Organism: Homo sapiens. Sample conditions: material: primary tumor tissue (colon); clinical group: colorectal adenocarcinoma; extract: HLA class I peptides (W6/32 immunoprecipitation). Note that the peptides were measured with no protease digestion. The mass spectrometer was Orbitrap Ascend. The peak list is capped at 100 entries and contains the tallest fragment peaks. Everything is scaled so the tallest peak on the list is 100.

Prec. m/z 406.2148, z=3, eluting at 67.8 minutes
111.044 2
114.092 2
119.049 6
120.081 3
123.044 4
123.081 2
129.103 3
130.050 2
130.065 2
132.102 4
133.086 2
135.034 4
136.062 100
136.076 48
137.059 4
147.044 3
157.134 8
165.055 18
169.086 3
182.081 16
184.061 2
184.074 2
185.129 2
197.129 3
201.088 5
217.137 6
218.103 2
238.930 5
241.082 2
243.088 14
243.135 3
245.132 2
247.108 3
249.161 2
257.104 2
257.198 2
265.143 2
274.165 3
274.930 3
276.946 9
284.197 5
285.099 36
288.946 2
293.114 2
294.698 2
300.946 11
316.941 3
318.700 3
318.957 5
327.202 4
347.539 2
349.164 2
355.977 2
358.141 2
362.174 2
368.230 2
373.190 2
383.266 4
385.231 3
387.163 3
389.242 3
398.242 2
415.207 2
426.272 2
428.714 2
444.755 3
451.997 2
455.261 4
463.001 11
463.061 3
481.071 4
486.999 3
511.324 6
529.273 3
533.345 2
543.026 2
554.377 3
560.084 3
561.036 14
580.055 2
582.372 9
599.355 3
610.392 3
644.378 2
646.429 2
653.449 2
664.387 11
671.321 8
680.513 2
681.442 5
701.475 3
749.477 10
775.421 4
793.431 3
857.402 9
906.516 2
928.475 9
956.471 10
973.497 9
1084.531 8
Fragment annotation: 129.103 [b2^2], 136.076 [Imm-Y], 182.081 [y1], 257.198 [b2], 293.114 [y2-H2O], 389.242 [b6^2], 444.755 [b7-H2O^2], 533.345 [b4], 664.387 [b5], 906.516 [b7]
Potential peptides:
  KKYLMIEEY (confident)
Modified residues: none | Backbone bonds with an ion: 6 of 8 | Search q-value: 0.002 | Protein: BAG family molecular chaperone regulator 3 (BAG3, O95817) | Protein positions: 449-457 | Taxon: Homo sapiens | Measured neutral mass: 1215.623 Da